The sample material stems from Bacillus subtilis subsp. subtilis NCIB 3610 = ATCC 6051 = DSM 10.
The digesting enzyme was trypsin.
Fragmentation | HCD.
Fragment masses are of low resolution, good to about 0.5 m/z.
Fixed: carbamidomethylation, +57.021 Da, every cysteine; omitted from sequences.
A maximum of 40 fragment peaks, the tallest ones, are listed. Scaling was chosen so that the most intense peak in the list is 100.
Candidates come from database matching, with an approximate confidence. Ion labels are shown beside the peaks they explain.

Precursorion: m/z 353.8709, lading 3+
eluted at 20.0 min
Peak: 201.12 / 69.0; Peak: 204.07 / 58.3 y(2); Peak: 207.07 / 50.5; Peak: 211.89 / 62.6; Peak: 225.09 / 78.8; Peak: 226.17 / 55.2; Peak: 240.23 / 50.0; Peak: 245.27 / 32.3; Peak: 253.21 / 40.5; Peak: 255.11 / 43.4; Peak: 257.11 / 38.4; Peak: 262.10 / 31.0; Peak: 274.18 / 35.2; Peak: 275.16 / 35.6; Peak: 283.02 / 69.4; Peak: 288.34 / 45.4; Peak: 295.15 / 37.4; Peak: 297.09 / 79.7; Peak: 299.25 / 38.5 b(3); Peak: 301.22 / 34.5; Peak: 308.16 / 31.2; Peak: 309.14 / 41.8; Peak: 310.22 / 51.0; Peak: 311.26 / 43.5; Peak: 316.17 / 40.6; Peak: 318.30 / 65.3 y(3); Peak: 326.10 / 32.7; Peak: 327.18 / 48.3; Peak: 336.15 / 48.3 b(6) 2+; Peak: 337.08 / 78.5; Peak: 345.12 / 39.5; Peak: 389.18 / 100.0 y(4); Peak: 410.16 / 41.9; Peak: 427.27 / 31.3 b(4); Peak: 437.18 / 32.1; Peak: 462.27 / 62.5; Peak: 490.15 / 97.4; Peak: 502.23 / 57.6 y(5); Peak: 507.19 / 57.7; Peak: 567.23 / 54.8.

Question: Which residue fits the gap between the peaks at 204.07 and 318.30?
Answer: The residue matching the gap of 114.23 is asparagine (N), residue mass 114.04.

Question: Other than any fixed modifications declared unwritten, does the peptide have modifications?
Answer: No, none to report.

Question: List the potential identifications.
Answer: KAVQMLANGK
Conf.: 0.99

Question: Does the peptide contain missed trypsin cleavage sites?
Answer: Cleavage was missed after K1, for a total of 1.

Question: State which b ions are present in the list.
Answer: b3, b4 and b6.

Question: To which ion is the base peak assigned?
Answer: m/z 389.18 represents y(4), namely the last 4 residues (ANGK), charge 1+.